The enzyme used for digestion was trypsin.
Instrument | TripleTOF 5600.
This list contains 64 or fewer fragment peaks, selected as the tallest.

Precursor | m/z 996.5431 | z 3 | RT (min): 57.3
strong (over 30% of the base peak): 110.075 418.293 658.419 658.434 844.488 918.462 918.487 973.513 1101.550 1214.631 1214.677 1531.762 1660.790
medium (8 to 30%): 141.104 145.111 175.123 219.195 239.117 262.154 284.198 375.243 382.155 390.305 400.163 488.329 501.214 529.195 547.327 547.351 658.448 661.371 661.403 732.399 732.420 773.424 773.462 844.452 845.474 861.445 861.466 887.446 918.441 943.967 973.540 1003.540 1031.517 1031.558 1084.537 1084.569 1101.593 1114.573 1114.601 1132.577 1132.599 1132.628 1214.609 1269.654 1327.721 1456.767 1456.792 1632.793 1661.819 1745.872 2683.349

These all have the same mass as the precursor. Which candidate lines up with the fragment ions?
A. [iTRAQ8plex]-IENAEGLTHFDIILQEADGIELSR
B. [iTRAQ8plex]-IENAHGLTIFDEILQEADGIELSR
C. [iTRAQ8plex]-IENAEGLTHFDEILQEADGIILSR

C, sequence [iTRAQ8plex]-IENAEGLTHFDEILQEADGIILSR.

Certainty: secure
Fragment assignments:
ion	m/z
y2	262.154
y6	658.419
y7	773.462
y8	844.488
y9	973.540
y10	1101.593
y11	1214.677
y13	1456.792
b1	418.293
b3	661.371
b4	732.420
b5	861.466
b6	918.487
b7	1031.558
b8	1132.628
b9	1269.654
b11	1531.762
b12	1660.790
b13++	887.446
y10-NH3	1084.569
b5-NH3	844.452
b8-H2O	1114.601
a1	390.305
GII internal	284.198
HFD internal	400.163